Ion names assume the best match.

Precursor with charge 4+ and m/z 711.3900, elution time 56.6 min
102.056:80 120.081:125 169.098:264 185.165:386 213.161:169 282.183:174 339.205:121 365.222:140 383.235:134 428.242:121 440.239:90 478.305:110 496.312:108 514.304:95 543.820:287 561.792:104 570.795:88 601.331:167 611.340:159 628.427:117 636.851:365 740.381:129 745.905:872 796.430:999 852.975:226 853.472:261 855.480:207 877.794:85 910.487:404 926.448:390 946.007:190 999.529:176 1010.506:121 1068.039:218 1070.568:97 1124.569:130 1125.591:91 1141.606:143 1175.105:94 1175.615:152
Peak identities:
ion	m/z
y5	628.427
y9++	543.820
y10++	601.331
y11++	636.851
y13++	745.905
y14++	796.430
y15++	852.975
y16++	910.487
y17++	946.007
y19++	1068.039
y21++	1175.105
b2	213.161
y7-NH3	855.480
y7-NH3++	428.242
a2	185.165
int. PA	169.098
int. PAL	282.183
int. PALTI	496.312
int. PALTID	611.340
imm E	102.056
imm F	120.081
y15++ 13C	853.472
y21++ 13C	1175.615
Peptide candidates:
- LVPALTIDEADLTAFADTLEDILARR (99%)
Elemental formula: C126H208N32O42 | Calculated mass: 2841.5124 Da | Precursor error: +6.5 ppm | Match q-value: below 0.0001 | Species: Nitratidesulfovibrio vulgaris

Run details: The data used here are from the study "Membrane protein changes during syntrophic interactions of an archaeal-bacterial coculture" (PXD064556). The study covers Nitratidesulfovibrio vulgaris str. Hildenborough and Methanococcus maripaludis S2. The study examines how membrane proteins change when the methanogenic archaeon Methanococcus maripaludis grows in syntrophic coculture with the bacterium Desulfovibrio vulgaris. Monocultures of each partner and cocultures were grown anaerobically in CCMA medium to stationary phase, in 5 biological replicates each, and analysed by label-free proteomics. Sample conditions: material: whole cells; medium: CCMA medium, anaerobic, 37 °C; time: stationary phase. Digestion of the proteins employed trypsin. How were the spectra acquired? On Orbitrap Exploris 480, using HCD.